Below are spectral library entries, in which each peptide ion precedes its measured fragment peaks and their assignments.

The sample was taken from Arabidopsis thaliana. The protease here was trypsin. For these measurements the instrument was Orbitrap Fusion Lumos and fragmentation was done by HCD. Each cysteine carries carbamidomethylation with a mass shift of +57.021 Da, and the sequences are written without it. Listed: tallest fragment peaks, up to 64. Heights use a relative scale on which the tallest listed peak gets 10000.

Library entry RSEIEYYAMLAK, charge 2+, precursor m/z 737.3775
110.0720 / 144
120.0814 / 417
129.1028 / 2932 = y1-H2O
130.0869 / 2000 = y1-NH3
136.0762 / 4197 = immonium Y
143.1182 / 148
147.1133 / 3298 = y1
157.1092 / 120
157.1340 / 151 = int. LA-CO
175.1198 / 818
178.4190 / 156
185.1281 / 121 = int. LA
200.1401 / 962 = y2-H2O
201.1240 / 422 = y2-NH3
215.1399 / 267
217.1374 / 360 = int. ML-CO
218.1508 / 4539 = y2
227.1764 / 121
245.1328 / 315 = int. ML
255.1453 / 301
272.1725 / 2756
316.1703 / 319 = int. AML
331.2346 / 1442 = y3
356.1562 / 125 = b3-NH3
373.1855 / 520 = b3
389.6907 / 353 = b6²⁺
457.2310 / 282
462.2757 / 732 = y4
471.2215 / 1356 = b7²⁺
486.2682 / 298 = b4
506.7425 / 1260 = b8²⁺
533.3143 / 490 = y5
598.2903 / 125 = b5-NH3
615.3119 / 2134 = b5
728.8663 / 407 = precursor-NH3²⁺
750.3763 / 386 = a6
760.3607 / 130 = b6-H2O
761.3568 / 390
778.3743 / 4731 = b6
896.4139 / 155
913.4473 / 829 = a7
924.4125 / 493 = b7-NH3
941.4377 / 3792 = b7
984.4784 / 1931 = a8
995.4631 / 619
1012.4759 / 10000 = b8
1048.5466 / 297
1098.5026 / 297
1115.5226 / 3899 = a9
1126.4974 / 711 = b9-NH3
1129.5543 / 392
1143.5165 / 9395 = b9
1184.5052 / 143
1200.5411 / 396
1201.5399 / 1973
1211.5746 / 152
1212.5858 / 176
1228.6064 / 3848 = a10
1239.5721 / 157 = b10-NH3
1256.5995 / 2864 = b10
1299.6411 / 2098 = y11-H2O
1327.6443 / 1920 = b11
1344.6444 / 153
1345.6461 / 523
Assignment confidence: confident